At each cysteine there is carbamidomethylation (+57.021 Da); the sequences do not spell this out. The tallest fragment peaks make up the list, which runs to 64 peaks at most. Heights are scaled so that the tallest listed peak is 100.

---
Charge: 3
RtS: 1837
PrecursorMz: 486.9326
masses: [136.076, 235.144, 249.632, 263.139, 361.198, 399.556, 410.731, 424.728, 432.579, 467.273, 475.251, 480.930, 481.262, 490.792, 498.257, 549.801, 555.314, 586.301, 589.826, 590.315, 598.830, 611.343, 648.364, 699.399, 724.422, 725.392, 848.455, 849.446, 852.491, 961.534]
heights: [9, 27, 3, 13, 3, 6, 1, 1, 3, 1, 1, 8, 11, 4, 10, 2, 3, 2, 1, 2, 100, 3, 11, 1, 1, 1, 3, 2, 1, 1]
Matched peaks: 136.076 Y immonium, 235.144 a2, 249.632 y3 2+, 263.139 b2, 361.198 y2, 399.556 y9 3+, 424.728 b7 2+, 432.579 y10 3+, 480.930 parent-H2O 3+, 481.262 parent-NH3 3+, 490.792 y7 2+, 498.257 y3, 549.801 b9 2+, 555.314 y8 2+, 589.826 y9-H2O 2+, 590.315 y9-NH3 2+, 598.830 y9 2+, 611.343 y4, 648.364 y10 2+, 724.422 y5, 848.455 b7, 852.491 y6, 961.534 b8
Candidate: YVSEKQLIHWR
Certainty: 0.99
Alternatives: nothing close
Modifications: none; Formula: C68H103N19O17; Calculated mass: 1457.7779 Da; Precursor error: -1.3 ppm; Explained intensity: 96%; Bonds covered: 9 of 10; Observed mass: 1457.776 Da; Residues whose order the peaks leave open: W10-R11

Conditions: Precursors were fragmented using HCD. No biological sample was used; the peptides were synthesised.